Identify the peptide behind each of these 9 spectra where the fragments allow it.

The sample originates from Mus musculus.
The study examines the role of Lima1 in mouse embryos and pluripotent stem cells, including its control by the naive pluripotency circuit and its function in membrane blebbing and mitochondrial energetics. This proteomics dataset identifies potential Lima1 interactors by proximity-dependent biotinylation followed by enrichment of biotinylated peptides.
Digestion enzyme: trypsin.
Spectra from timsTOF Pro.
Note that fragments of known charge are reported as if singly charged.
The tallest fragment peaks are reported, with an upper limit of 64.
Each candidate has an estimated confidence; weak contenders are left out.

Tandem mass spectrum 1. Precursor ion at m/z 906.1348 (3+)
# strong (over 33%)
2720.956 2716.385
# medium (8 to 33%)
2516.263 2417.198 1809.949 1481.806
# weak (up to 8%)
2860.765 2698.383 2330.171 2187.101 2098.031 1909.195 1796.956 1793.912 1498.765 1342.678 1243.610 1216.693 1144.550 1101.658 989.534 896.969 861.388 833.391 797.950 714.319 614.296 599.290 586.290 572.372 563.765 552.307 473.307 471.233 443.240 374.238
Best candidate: TVVSGSC[Carbamidomethyl]AAHSLLITTEGKLWSWGR
Confidence in the match: 0.60
Next best: none in contention
Interpreted peaks: 989.534 y8, 2330.171 y21, 2417.198 y22 +S, 2516.263 y23 +V, 833.391 b9, 2716.385 prec

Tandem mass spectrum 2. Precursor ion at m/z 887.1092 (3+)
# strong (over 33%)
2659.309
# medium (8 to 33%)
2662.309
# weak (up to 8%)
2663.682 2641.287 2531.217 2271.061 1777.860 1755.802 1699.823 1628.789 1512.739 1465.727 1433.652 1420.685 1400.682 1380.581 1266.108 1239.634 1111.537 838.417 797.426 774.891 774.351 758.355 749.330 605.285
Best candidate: KGEIC[Carbamidomethyl]HLLC[Carbamidomethyl]KPEYAYGSAGHLQK
Confidence in the match: 0.90
Next best: none in contention
Error: +0.4 ppm
Organism: Mus musculus
Interpreted peaks: 797.426 y8, 1420.685 y13, 774.891 y14++ +K, 2531.217 y22, 1266.108 y22++, 838.417 b7, 1111.537 b9 +LC[Carbamidomethyl], 1239.634 b10 +K, 1465.727 b12 +PE, 1628.789 b13 +Y, 1699.823 b14 +A, 2659.309 prec

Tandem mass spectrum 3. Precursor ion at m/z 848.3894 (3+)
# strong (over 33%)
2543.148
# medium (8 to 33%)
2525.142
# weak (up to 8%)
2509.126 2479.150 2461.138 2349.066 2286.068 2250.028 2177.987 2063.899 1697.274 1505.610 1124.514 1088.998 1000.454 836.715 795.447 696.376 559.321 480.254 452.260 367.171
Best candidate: GHTAISYC[Carbamidomethyl]HETM[Oxidation]TGWVHDVLGR
Confidence in the match: 0.90
Next best: none in contention
Error: -0.7 ppm
Organism: Mus musculus
Interpreted peaks: 559.321 y5, 696.376 y6 +H, 795.447 y7 +V, 2063.899 y17, 1088.998 y18++ +I, 1124.514 y19++ +A, 2349.066 y20 +T, 367.171 b4, 480.254 b5 +I, 1505.610 b13, 452.260 a5, 2543.148 prec

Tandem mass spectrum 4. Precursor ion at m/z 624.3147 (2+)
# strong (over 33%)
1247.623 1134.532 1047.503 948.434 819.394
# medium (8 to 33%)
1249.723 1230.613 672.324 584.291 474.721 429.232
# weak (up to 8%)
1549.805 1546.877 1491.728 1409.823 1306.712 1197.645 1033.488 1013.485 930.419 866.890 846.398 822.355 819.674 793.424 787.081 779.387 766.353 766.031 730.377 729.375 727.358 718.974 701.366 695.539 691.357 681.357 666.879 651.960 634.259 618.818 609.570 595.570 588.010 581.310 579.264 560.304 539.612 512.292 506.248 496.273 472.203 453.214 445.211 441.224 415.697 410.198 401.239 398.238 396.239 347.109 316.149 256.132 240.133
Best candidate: ISVEFC[Carbamidomethyl]HVTR
Confidence in the match: 0.99
Next best: none in contention
Error: +1.6 ppm
Organism: Mus musculus
Interpreted peaks: 512.292 y4, 672.324 y5 +C[Carbamidomethyl], 819.394 y6 +F, 410.198 y6++, 948.434 y7 +E, 474.721 y7++, 1047.503 y8 +V, 1134.532 y9 +S, 429.232 b4, 930.419 y7-H2O, 401.239 a4, 1247.623 prec, 316.149 int SVE

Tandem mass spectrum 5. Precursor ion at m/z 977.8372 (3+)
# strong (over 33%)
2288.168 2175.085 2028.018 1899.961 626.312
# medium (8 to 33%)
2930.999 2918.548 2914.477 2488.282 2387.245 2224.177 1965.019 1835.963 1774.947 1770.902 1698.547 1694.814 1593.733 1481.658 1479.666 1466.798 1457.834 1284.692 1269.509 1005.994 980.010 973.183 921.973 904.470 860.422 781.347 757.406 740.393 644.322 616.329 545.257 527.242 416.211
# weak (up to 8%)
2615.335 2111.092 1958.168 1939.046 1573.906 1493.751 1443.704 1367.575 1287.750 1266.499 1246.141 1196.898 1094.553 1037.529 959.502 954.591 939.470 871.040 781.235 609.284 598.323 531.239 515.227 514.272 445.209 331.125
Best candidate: LSDQTVLFQGAGEAALGIAHLVVM[Oxidation]AM[Oxidation]EK
Confidence in the match: 0.90
Next best: none in contention
Error: +0.5 ppm
Organism: Mus musculus
Interpreted peaks: 921.973 y18++, 1899.961 y19 +G, 2028.018 y20 +Q, 2175.085 y21 +F, 2288.168 y22 +L, 2387.245 y23 +V, 2488.282 y24 +T, 545.257 b5, 644.322 b6 +V, 757.406 b7 +L, 904.470 b8 +F, 1835.963 y19-CH4SO, 1005.994 y20-NH3++, 2111.092 y21-CH4SO, 2224.177 y22-CH4SO, 527.242 b5-H2O, 626.312 b6-H2O, 1246.141 b25-H2O++, 616.329 a6, 331.125 int SDQ

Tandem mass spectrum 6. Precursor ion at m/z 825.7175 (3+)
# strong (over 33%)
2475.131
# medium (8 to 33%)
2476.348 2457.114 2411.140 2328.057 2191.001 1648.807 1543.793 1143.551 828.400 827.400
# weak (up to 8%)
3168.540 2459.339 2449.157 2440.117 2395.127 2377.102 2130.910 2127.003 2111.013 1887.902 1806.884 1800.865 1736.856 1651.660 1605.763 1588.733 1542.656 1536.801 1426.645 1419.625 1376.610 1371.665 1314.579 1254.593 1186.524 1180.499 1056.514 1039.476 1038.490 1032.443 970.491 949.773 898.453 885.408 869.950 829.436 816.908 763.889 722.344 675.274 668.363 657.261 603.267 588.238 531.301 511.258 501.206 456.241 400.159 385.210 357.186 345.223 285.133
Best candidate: FHDTSSPLM[Oxidation]ATQSSAETHWAVR
Confidence in the match: 0.99
Next best: none in contention
Error: +0.9 ppm
Organism: Mus musculus
Interpreted peaks: 345.223 y3 +AVR, 531.301 y4 +W, 668.363 y5 +H, 385.210 y6++ +T, 898.453 y7 +E, 1056.514 y9 +SA, 1143.551 y10 +S, 722.344 y13++ +ATQ, 1800.865 y16 +PLM[Oxidation], 1887.902 y17 +S, 1038.490 y19++ +TS, 2191.001 y20 +D, 2328.057 y21 +H, 285.133 b2 +FH, 400.159 b3 +D, 501.206 b4 +T, 588.238 b5 +S, 675.274 b6 +S, 885.408 b8 +PL, 1032.443 b9 +M[Oxidation], 1419.625 b13, 2130.910 b19, 1254.593 y11-NH3, 1736.856 y16-CH4SO, 2127.003 y20-CH4SO, 657.261 b6-H2O, 1039.476 b10-CH4SO, 1186.524 b11-H2O, 1314.579 b12-H2O, 2475.131 prec

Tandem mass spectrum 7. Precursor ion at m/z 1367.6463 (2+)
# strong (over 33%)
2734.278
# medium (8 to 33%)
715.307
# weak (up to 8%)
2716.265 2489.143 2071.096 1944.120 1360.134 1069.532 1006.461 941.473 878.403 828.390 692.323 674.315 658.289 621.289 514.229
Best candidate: VFSSEAAWQC[Carbamidomethyl]VSEALQILGGSGYM[Oxidation]K
Confidence in the match: 0.90
Next best: none in contention
Error: +0.1 ppm
Organism: Mus musculus
Interpreted peaks: 514.229 y4, 658.289 y6 +GS, 715.307 y7 +G, 828.390 y8 +L, 941.473 y9 +I, 1069.532 y10 +Q, 621.289 b6, 692.323 b7 +A, 878.403 b8 +W, 1006.461 b9 +Q, 674.315 b7-H2O, 2734.278 prec

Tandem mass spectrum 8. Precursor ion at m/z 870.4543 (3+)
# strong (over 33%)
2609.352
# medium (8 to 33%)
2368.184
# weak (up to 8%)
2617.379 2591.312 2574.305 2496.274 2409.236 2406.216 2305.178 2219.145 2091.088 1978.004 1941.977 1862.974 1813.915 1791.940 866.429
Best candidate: LKPTDIQPDIFSYLLHLM[Oxidation]YTGK
Confidence in the match: 0.90
Next best: none in contention
Error: -7.7 ppm
Organism: Mus musculus
Interpreted peaks: 1813.915 y15, 1941.977 y16 +Q, 2368.184 y20, 2496.274 y21 +K, 2305.178 b19, 2406.216 b20 +T, 2609.352 prec

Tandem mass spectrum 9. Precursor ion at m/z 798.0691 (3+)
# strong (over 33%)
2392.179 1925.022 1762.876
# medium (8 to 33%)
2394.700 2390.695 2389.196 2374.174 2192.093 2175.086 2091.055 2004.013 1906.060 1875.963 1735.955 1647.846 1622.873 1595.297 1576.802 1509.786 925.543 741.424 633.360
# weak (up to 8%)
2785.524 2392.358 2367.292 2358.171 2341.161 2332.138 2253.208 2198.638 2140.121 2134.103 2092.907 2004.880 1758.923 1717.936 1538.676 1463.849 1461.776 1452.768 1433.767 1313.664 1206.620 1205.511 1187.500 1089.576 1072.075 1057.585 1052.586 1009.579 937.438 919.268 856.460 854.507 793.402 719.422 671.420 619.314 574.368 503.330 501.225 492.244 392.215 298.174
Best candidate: EEDLFHSYTTIMALVHLGTSK
Confidence in the match: 0.90
Next best: none in contention
Error: +3.1 ppm
Organism: Mus musculus
Interpreted peaks: 392.215 y4, 741.424 y7 +VHL, 854.507 y8 +L, 925.543 y9 +A, 1758.923 y16, 2134.103 y19 +DLF, 1538.676 b13, 1205.511 b10-H2O, 2392.179 prec